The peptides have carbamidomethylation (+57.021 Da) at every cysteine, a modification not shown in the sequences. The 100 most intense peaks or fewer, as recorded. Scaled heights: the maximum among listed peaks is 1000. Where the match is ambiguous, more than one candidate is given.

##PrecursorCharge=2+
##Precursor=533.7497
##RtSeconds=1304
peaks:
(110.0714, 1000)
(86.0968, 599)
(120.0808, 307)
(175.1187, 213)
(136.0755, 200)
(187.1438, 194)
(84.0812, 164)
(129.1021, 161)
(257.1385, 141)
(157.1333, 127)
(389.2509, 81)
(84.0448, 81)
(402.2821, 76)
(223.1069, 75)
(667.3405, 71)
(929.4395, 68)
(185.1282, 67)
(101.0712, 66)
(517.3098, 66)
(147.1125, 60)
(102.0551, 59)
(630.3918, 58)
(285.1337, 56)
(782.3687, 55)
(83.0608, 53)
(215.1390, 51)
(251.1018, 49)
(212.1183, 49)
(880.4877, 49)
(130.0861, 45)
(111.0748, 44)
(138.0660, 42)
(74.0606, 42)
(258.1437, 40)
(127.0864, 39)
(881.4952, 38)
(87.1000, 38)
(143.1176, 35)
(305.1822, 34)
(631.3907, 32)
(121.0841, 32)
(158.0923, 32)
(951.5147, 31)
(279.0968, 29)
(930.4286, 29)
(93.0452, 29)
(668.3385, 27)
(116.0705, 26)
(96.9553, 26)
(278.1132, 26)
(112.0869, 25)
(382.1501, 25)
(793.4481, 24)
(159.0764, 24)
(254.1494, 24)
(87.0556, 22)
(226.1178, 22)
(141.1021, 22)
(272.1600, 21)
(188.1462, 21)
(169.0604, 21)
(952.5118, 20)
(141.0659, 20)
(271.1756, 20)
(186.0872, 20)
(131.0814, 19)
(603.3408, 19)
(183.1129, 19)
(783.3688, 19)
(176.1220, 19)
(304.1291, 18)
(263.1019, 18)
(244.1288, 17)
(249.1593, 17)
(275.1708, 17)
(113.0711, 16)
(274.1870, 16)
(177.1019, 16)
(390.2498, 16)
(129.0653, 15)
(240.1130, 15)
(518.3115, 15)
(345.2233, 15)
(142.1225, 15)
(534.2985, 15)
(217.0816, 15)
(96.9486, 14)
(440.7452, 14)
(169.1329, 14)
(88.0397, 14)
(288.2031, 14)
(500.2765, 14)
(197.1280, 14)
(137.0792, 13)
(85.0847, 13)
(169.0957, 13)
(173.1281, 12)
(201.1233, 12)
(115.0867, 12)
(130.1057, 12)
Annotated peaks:
| m/z | ion |
|---|---|
| 175.12 | y1 +R |
| 288.20 | y2 +I |
| 389.25 | y3 +T |
| 667.34 | y5 +YD |
| 782.37 | y6 +D |
| 929.44 | y7 +F |
| 285.13 | b2 +HF |
| 158.09 | y1-NH3 |
| 271.18 | y2-NH3 |
| 244.13 | y4-NH3^2 |
| 382.15 | b3-H2O |
| 257.14 | a2 |
| 187.14 | int. TI-CO |
| 197.13 | int. TI-H2O |
| 215.14 | int. TI |
| 217.08 | int. DT |
| 251.10 | int. DY-CO |
| 263.10 | int. FD |
| 279.10 | int. DY |
| 74.06 | imm T |
| 86.10 | imm L/I |
| 88.04 | imm D |
| 110.07 | imm H |
| 112.09 | imm R-NH3 |
| 120.08 | imm F |
| 136.08 | imm Y |
| 87.10 | imm L/I+i |
| 111.07 | imm H+i |
| 121.08 | imm F+i |
| 137.08 | imm Y+i |
| 176.12 | y1+i |
| 188.15 | int. TI-CO+i |
| 258.14 | a2+i |
| 668.34 | y5+i |
| 783.37 | y6+i |
Proposed peptide: HFDYDTIR, almost certain, 99%
Modifications: none
Share of listed intensity explained: 61%
Bonds covered: 6 of 7
Neutral mass: 1065.485 Da
Residues the ladder does not order: Y4-D5
Looks chimeric with: LASYLDKVR (2+), giving b2 185.13, b3 272.16, y2 274.19, y3 402.28, y4 517.31, y5 630.39, y7 880.49

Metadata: Digestion: trypsin. Ions fragmented via HCD.